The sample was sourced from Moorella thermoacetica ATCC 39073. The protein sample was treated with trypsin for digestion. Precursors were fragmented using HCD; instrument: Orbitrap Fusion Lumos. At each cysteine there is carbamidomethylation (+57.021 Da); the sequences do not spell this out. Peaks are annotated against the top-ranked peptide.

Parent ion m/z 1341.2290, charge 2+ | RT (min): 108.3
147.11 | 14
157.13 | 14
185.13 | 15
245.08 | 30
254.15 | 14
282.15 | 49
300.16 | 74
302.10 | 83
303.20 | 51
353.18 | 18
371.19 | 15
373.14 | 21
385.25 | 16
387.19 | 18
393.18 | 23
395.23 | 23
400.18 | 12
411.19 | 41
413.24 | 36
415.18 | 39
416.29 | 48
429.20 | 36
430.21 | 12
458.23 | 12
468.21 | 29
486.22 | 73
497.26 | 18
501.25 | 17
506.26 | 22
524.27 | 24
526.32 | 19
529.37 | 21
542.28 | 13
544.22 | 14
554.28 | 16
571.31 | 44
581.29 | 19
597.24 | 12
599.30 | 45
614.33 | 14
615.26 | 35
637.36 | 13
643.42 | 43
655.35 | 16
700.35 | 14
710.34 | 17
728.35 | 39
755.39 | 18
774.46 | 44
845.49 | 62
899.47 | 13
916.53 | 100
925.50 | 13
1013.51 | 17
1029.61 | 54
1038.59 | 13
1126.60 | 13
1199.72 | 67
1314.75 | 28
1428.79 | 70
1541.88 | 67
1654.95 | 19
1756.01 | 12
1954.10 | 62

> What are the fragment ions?
- 147.11: y1 +K
- 303.20: y3 +GV
- 416.29: y4 +I
- 529.37: y5 +I
- 643.42: y6 +N
- 774.46: y7 +M
- 845.49: y8 +A
- 916.53: y9 +A
- 1029.61: y10 +I
- 1199.72: y12 +GL
- 1314.75: y13 +D
- 1428.79: y14 +N
- 1541.88: y15 +I
- 1654.95: y16 +I
- 1756.01: y17 +T
- 1954.10: y19 +PT
- 185.13: b2 +AL
- 300.16: b3 +D
- 429.20: b4 +E
- 486.22: b5 +G
- 599.30: b6 +I
- 728.35: b7 +E
- 282.15: b3-H2O
- 411.19: b4-H2O
- 468.21: b5-H2O
- 581.29: b6-H2O
- 710.34: b7-H2O
- 157.13: a2
- 458.23: a5
- 571.31: a6
- 700.35: a7
- 245.08: DE internal
- 302.10: DEG internal
- 400.18: INDG internal
- 413.24: PTTI internal
- 415.18: LDEG internal
- 430.21: AMNI internal
- 526.32: PTTII internal

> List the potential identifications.
ALDEGIEPTTIINDGLIAAMNIIGVK
Confidence in the match: 99%

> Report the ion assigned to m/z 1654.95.
The peak at m/z 1654.95 belongs to y16, i.e. the last 16 residues (IINDGLIAAMNIIGVK), charge 1+.

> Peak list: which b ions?
b2, b3, b4, b5, b6 and b7.

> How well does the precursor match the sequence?
We calculate m/z 1341.2251, so the error is +2.9 ppm.